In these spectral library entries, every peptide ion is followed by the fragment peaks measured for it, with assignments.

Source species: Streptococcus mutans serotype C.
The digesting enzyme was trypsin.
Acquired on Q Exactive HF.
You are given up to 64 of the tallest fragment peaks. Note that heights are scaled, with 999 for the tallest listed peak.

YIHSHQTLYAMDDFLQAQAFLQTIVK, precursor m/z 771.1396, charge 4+
217.241|946
229.117|163
242.150|305 "int LQ"
245.074|181
246.182|212 "y2"
249.160|207 "a2"
303.650|298
303.690|329
362.100|196 "int MDD"
390.211|170
414.205|181 "b3"
433.136|291 "int AMDD"
460.310|248 "y4"
505.236|252
510.182|168
572.787|259
596.196|172
603.302|218
607.798|842 "b10++"
701.456|538 "y6"
780.339|184
788.348|999 "b13++"
798.416|196
847.878|235
848.523|737 "y7"
861.877|217 "b14++"
867.415|221 "b7"
919.553|597 "y8"
920.369|214
945.481|332
980.484|872 "b8"
1016.515|196
1018.486|203
1047.624|280 "y9"
1048.614|196
1118.637|289 "y10"
1119.636|605
1143.544|626 "b9"
1144.546|736 "b9 iso1"
1165.449|302
Confidence: 99%